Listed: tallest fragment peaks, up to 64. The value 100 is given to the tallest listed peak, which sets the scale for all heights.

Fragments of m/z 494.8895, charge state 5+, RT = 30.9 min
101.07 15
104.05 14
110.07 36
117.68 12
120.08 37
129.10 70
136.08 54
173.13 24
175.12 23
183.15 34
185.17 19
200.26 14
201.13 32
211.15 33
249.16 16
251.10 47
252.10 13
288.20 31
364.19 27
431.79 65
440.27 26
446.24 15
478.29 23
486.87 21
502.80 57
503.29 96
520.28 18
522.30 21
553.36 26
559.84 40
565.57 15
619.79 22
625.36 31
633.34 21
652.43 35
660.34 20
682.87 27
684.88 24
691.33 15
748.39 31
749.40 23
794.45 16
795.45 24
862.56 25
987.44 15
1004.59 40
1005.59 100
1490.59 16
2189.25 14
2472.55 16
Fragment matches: y1 = 175.12 | y3 = 440.27 | y4 = 553.36 | y5 = 652.43 | y7 = 862.56 | y7^2 = 431.79 | y7^3 = 288.20 | b9^2 = 520.28 | b11^2 = 633.34 | b12^2 = 682.87 | b13^2 = 748.39 | a2 = 185.17 | M immonium = 104.05 | H immonium = 110.07 | F immonium = 120.08
Proposed sequence: LVKEGFDIHPEVMIPLVIHKR
Match confidence: good, 90%
Chemical formula: C115H188N30O28S
Monoisotopic mass: 2469.3930 Da
Precursor error: +7.3 ppm
Explained intensity: 29%
Backbone bonds with an ion: 9 of 20
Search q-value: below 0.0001

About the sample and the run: Sampled organism(s): Acididesulfobacillus acetoxydans. Sample conditions: strain: DSM 29876; material: cells; medium: anoxic basal medium with glycerol and yeast extract; time: mid-exponential phase; treatment: nitrate as electron acceptor (20 mM nitrate). Proteins were subjected to digestion with trypsin. Fragmentation: HCD; instrument: Orbitrap Exploris 480.